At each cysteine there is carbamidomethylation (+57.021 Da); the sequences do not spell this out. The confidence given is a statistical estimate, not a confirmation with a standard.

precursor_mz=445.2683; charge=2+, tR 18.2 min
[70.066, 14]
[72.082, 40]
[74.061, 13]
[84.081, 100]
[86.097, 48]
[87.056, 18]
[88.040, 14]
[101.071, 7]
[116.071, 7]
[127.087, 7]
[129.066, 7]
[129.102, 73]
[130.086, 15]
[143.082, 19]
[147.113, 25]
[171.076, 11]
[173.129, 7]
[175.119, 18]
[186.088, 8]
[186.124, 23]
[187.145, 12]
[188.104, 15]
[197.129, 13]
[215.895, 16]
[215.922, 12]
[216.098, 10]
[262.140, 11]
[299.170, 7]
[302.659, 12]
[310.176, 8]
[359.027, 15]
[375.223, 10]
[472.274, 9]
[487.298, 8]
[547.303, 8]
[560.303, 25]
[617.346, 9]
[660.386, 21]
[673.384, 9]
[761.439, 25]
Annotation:
mz,ion
74.061,Imm-T
84.081,Imm-K-NH3
86.097,Imm-L/I
101.071,Imm-Q
175.119,y1+
547.303,y4+
660.386,y5+
761.439,y6+
First choice: KTLQLMR - very strong, 98%
Mods: none
Theoretical neutral mass: 888.5215 Da
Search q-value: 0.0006
Observed mass: 888.522 Da
Order not shown by the fragments: Q4-M6

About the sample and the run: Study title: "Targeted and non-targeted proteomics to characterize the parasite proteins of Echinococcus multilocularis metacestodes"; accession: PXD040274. The sample analysed here came from Echinococcus multilocularis. The sample: material: metacestode vesicle tissue; method: nanoLC C18, Q Exactive, data-dependent label-free. Protease used: trypsin. The fragments were produced by HCD.